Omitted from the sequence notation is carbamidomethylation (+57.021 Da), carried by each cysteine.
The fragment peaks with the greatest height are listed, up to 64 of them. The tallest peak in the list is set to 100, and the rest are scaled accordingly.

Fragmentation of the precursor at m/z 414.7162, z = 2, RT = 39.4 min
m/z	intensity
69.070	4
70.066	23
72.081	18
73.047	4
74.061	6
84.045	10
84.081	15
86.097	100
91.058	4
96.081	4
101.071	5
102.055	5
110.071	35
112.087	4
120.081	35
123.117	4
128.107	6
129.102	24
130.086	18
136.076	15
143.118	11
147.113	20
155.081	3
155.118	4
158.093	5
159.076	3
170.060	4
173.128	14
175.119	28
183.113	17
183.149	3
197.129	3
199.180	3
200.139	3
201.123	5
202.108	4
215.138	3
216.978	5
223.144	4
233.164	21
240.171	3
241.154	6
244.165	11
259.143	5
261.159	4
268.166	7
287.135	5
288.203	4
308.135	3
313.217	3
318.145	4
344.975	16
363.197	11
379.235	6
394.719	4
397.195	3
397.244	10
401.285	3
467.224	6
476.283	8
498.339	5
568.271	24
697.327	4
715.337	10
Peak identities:
* 147.113 = y1 +K
* 715.337 = y6
* 261.159 = b2 +LF
* 568.271 = b5 +SGY
* 129.102 = y1-H2O
* 130.086 = y1-NH3
* 697.327 = y6-H2O
* 233.164 = a2
* 84.081 = Imm-K-NH3
* 86.097 = Imm-L/I
* 120.081 = Imm-F
* 136.076 = Imm-Y
Candidate sequences:
  LFSGYNK (prob. 0.95)
PTMs: none | Calculated mass: 827.4178 Da | Explained intensity: 43% | Backbone bonds with an ion: 4 of 6 | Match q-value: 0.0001 | Protein's organism: Mus musculus | Residues whose order the peaks leave open: S3-Y5

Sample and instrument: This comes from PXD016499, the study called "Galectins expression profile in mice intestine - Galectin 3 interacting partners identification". The sample was sourced from Mus musculus. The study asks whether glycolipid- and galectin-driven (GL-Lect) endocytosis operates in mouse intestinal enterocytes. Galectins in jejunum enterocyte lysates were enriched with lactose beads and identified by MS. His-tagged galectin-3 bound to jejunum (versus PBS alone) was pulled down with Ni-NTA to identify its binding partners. Recorded for this sample: strain: C57BL/6; material: jejunum enterocytes. enzyme=trypsin. Dissociation method: HCD.